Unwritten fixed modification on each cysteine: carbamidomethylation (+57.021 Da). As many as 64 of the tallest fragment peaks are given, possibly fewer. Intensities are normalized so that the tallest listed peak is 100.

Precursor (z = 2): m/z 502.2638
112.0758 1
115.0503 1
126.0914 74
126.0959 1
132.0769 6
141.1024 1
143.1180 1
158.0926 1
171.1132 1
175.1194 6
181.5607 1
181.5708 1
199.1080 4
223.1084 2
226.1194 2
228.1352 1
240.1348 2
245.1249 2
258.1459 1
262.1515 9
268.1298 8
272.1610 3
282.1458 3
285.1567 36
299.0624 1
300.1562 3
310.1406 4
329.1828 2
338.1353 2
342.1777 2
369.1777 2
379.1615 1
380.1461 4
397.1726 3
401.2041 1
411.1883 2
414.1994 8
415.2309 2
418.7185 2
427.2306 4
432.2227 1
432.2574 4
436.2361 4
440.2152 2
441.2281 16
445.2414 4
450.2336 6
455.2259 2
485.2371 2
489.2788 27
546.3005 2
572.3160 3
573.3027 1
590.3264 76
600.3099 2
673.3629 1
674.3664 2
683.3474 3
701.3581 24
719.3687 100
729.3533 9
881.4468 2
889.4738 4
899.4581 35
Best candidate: NK(ac)ETGK(ac)SR
Confidence: 0.90
Also possible: none close
Molecular formula: C40H70N14O16
Calculated mass: 1002.5094 Da
Bond coverage: 7 of 7
Organism: Saccharomyces cerevisiae
Neutral mass: 1002.513 Da
Peak labels:
- y1, 175.12
- y2, 262.15
- y3, 432.26
- y4, 489.28
- y5, 590.33
- y6, 719.37
- y7, 889.47
- y7 2+, 445.24
- b2, 285.16
- b3, 414.20
- y1-NH3, 158.09
- y2-NH3, 245.12
- y3-NH3, 415.23
- y5-H2O, 572.32
- y5-NH3, 573.30
- y6-H2O, 701.36
- y7-H2O 2+, 436.24
- b2-NH3, 268.13
- b3-NH3, 397.17
- GK(ac) internal, 228.14
- K(ac)S-H2O internal, 240.13
- K(ac)S internal, 258.15
- K(ac)E-CO internal, 272.16
- K(ac)E-H2O internal, 282.15
- K(ac)E internal, 300.16
- TGK(ac) internal, 329.18
- K(ac)ET internal, 401.20
- K(ac)-NH3 immonium, 126.09
- K(ac) immonium, 143.12

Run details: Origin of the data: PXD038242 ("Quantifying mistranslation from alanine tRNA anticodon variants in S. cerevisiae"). The biological source of the sample is Saccharomyces cerevisiae. The study measures how much alanine is wrongly incorporated into yeast proteins when cells express one of 57 alanine tRNAs with altered anticodons. Each strain carries a single-copy plasmid with one tRNA variant under doxycycline induction, and the proteome is analysed by LC-MS/MS to detect substitutions of the codon-specified amino acid by alanine. Conditions of this sample: material: cells; medium: medium lacking leucine and uracil. The digest was prepared with trypsin. Tandem mass spectra were obtained on Orbitrap Eclipse by means of HCD fragmentation.